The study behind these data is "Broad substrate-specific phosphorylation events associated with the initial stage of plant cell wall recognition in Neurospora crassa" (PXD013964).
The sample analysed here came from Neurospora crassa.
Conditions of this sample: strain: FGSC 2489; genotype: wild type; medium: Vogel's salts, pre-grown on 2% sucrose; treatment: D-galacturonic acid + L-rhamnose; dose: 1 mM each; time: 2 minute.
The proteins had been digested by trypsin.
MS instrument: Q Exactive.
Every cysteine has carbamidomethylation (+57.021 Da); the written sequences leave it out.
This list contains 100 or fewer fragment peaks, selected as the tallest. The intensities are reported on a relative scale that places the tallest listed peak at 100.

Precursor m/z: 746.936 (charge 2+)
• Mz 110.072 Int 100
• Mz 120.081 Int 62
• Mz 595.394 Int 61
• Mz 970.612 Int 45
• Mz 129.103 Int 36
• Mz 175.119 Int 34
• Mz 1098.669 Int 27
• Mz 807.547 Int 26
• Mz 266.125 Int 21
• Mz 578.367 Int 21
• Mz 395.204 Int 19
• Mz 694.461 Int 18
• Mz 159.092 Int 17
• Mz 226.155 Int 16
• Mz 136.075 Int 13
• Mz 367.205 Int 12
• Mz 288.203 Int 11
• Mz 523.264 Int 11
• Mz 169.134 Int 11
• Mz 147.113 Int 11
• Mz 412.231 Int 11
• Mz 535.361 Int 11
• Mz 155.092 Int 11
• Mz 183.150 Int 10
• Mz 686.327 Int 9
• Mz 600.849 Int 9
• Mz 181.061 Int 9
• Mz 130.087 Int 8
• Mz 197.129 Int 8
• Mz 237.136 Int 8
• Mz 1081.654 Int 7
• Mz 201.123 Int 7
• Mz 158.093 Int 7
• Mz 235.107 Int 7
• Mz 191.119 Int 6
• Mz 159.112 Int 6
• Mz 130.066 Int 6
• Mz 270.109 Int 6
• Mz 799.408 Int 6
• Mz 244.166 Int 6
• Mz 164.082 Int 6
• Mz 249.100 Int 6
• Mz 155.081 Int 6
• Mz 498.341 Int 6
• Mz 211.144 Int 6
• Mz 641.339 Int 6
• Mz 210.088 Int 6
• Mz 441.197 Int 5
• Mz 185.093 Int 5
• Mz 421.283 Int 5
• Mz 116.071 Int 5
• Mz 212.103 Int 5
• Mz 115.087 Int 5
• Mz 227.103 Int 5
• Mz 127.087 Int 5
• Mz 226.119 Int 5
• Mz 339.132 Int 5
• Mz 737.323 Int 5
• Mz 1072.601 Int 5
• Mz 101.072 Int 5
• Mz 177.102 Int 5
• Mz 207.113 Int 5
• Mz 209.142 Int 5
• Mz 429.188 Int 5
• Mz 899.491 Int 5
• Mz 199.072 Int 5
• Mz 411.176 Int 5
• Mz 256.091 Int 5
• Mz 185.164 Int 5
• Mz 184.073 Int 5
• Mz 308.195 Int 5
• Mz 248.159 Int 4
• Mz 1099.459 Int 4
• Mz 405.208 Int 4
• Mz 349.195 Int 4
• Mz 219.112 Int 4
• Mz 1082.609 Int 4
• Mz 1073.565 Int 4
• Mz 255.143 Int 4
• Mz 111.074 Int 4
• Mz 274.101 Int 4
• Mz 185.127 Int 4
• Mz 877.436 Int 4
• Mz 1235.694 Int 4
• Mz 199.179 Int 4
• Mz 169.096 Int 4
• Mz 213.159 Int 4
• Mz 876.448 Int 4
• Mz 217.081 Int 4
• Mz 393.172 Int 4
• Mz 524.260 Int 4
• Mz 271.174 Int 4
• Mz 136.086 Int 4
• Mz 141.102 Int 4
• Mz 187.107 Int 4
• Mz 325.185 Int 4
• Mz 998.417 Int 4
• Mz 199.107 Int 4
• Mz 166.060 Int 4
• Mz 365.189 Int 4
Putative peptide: ASVHQYLVPPLLR - almost certain
Modified residues: none
Elemental formula: C70H113N19O17
Taxon: Neurospora crassa
Precursor neutral mass: 1491.857 Da
Peak annotations:
immonium H	110.072
y5+	595.394
y8+	970.612
y1+	175.119
y9+	1098.669
y7+	807.547
internal-HQ	266.125
y5-NH3+	578.367
b4+	395.204
y6+	694.461
immonium Y	136.075
y2+	288.203
b5+	523.264
internal-VP-CO	169.134
internal-PL-CO	183.150
b6+	686.327
internal-VP	197.129
internal-VH	237.136
y1-NH3+	158.093
internal-SV-CO	159.112
b7+	799.408
y4+	498.341
internal-PL	211.144
internal-PPLL	421.283
immonium Q	101.072
internal-VH-CO	209.142
internal-HQY	429.188
internal-LV-CO	185.164
internal-PPL	308.195
immonium H 13C	111.074
internal-SV-H2O	169.096
internal-LV	213.159
y2-NH3+	271.174
internal-SV	187.107